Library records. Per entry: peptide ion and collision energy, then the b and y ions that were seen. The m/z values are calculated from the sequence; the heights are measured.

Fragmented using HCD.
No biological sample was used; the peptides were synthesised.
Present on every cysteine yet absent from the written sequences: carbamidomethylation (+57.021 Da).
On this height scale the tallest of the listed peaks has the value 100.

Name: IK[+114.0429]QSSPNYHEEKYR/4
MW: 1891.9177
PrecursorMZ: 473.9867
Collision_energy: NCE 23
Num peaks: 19
286.164 2 b4++
298.164 5 y4++
329.680 3 b5++
356.229 2 b2+
412.532 33 y9+++
431.214 2 y6++
441.542 2 y10+++
484.288 2 b3+
512.746 4 y7++
513.239 4 y12+++
569.767 8 y8++
571.320 5 b4+
593.952 7 y13+++
618.294 100 y9++
649.810 1 b10++
658.352 8 b5+
661.810 5 y10++
705.326 4 y11++
769.355 1 y12++

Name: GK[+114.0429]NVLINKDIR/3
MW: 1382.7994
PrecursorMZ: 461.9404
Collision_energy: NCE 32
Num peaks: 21
175.119 10 y1+
266.166 3 y4++
288.203 100 y2+
300.167 7 b2+
323.188 12 y5++
379.730 8 y6++
403.230 16 y3+
414.210 5 b3+
436.272 19 y7++
485.806 9 y8++
513.278 11 b4+
531.325 16 y4+
542.827 43 y9++
626.362 11 b5+
645.368 57 y5+
663.896 4 y10++
739.446 2 b6+
758.452 41 y6+
871.536 32 y7+
970.604 3 y8+
1084.647 5 y9+

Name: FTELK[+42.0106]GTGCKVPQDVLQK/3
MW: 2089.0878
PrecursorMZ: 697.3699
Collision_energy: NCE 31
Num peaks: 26
147.113 9 y1+
249.123 18 b2+
275.171 12 y2+
378.166 14 b3+
388.255 9 y3+
414.235 19 y7++
487.324 10 y4+
491.250 3 b4+
602.351 6 y5+
636.342 5 y11++
661.356 5 b5+
686.866 8 y12++
715.377 53 y13++
718.377 3 b6+
730.409 3 y6+
800.430 42 y14++
827.462 100 y7+
856.972 33 y15++
921.493 45 y16++
926.531 15 y8+
972.017 21 y17++
972.498 14 b17++
1054.625 3 y9+
1263.640 3 b11+
1271.678 2 y11+
1429.747 3 y13+

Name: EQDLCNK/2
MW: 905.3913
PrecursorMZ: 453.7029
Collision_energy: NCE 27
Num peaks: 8
147.113 14 y1+
258.108 6 b2+
261.156 34 y2+
267.639 2 y4++
421.186 93 y3+
534.270 31 y4+
649.297 100 y5+
777.356 3 y6+

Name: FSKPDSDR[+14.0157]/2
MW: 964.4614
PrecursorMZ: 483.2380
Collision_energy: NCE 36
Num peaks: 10
189.135 16 y1+
235.108 2 b2+
302.140 7 y5++
366.188 8 y6++
391.194 27 y3+
409.704 2 y7++
506.221 7 y4+
603.273 100 y5+
731.368 6 y6+
818.400 5 y7+

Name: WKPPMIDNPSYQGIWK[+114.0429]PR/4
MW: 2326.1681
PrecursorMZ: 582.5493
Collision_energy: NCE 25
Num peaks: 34
257.658 1 y3++
272.172 40 y2+
315.182 18 b2+
320.667 3 b5++
350.698 28 y4++
377.209 2 b6++
407.240 5 y5++
434.723 5 b7++
435.751 3 y6++
449.239 15 y10+++
487.253 2 y11+++
491.744 5 b8++
499.780 2 y7++
509.287 2 b4+
514.310 27 y3+
563.290 5 y13+++
581.312 5 y8++
624.828 4 y9++
640.328 17 b5+
671.672 7 y16+++
673.354 81 y10++
700.389 100 y4+
714.370 4 y17+++
730.376 13 y11++
753.412 6 b6+
757.858 10 b13++
787.889 9 y12++
813.473 7 y5+
844.431 4 y13++
868.439 9 b7+
870.494 33 y6+
982.482 8 b8+
998.553 10 y7+
1161.616 4 y8+

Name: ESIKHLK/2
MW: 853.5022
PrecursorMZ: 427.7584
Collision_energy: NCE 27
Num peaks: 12
147.113 100 y1+
217.082 18 b2+
260.197 39 y2+
319.721 13 y5++
363.237 47 y6++
397.256 51 y3+
458.261 9 b4+
525.351 39 y4+
595.320 10 b5+
638.435 26 y5+
708.404 47 b6+
725.467 10 y6+

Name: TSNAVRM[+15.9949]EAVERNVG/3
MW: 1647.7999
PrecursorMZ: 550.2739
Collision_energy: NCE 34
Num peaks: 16
175.108 3 y2+
189.087 34 b2+
303.130 5 b3+
374.167 8 b4+
445.252 9 y4+
574.294 28 y5+
588.793 16 y10++
638.327 38 y11++
673.363 39 y6+
673.846 48 y12++
730.867 100 y13++
737.857 3 b13++
744.400 19 y7+
774.383 52 y14++
873.442 9 y8+
976.452 5 b9+

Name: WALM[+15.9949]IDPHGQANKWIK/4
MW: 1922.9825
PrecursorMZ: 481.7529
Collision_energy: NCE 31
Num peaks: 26
147.113 23 y1+
258.124 20 b2+
260.197 15 y2+
361.202 12 y9+++
371.208 8 b3+
393.552 76 y10+++
446.276 13 y3+
472.769 19 y8++
518.243 9 b4+
518.601 2 y13+++
519.247 4 b9++
541.299 57 y9++
556.296 1 y14+++
574.371 6 y4+
589.825 100 y10++
631.327 3 b5+
647.339 11 y11++
688.414 5 y5+
703.881 20 y12++
746.354 7 b6+
759.451 7 y6+
777.398 25 y13++
887.510 3 y7+
944.531 22 y8+
1081.590 3 y9+
1178.643 4 y10+

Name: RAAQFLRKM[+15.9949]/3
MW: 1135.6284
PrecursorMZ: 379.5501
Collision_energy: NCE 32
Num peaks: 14
166.053 21 y1+
214.124 2 b4++
228.146 48 b2+
294.148 10 y2+
299.183 100 b3+
355.705 3 y5++
422.251 20 b7++
427.241 93 b4+
450.249 22 y3+
486.299 27 b8++
563.333 32 y4+
574.310 23 b5+
687.394 8 b6+
710.402 22 y5+

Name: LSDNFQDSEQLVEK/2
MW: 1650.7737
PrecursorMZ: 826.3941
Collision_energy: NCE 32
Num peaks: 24
147.113 33 y1+
201.123 33 b2+
276.155 63 y2+
316.150 17 b3+
375.224 63 y3+
430.193 24 b4+
488.308 40 y4+
577.262 32 b5+
611.801 3 y10++
616.366 27 y5+
705.320 5 b6+
745.409 19 y6+
820.347 5 b7+
832.441 55 y7+
907.379 1 b8+
947.468 100 y8+
1036.422 2 b9+
1075.527 69 y9+
1164.480 5 b10+
1222.595 33 y10+
1277.564 2 b11+
1336.638 10 y11+
1451.665 12 y12+
1538.697 6 y13+

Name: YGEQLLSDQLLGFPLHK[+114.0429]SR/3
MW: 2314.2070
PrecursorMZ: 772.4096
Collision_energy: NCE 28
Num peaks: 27
175.119 10 y1+
221.092 15 b2+
321.178 5 y4++
350.135 16 b3+
426.246 18 y6++
478.193 22 b4+
499.780 5 y7++
504.289 5 y3+
528.291 15 y8++
584.833 13 y9++
591.277 17 b5+
641.375 17 y10++
704.361 13 b6+
705.404 13 y11++
762.918 28 y12++
806.434 97 y13++
851.485 61 y6+
862.976 100 y14++
906.420 10 b8+
919.518 51 y15++
983.547 22 y16++
998.553 11 y7+
1034.479 6 b9+
1055.574 45 y8+
1076.579 19 y18++
1147.563 7 b10+
1168.659 15 y9+

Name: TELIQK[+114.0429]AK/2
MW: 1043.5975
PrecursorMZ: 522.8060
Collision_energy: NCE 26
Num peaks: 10
147.113 51 y1+
218.150 9 y2+
231.098 99 b2+
344.182 55 b3+
407.761 17 y6++
457.266 11 b4+
460.288 21 y3+
588.346 68 y4+
701.430 81 y5+
814.515 100 y6+

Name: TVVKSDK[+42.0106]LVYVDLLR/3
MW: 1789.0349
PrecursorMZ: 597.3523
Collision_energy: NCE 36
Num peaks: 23
175.119 15 y1+
201.123 22 b2+
288.203 4 y2+
300.192 4 b3+
400.729 6 b7++
401.287 35 y3+
428.287 2 b4+
457.271 1 b8++
515.319 2 b5+
516.314 34 y4+
615.382 45 y5+
630.346 4 b6+
745.932 4 y12++
778.446 100 y6+
795.467 2 y13++
800.451 31 b7+
877.514 33 y7+
913.535 16 b8+
990.598 7 y8+
1012.604 4 b9+
1160.704 2 y9+
1275.731 1 y10+
1362.763 6 y11+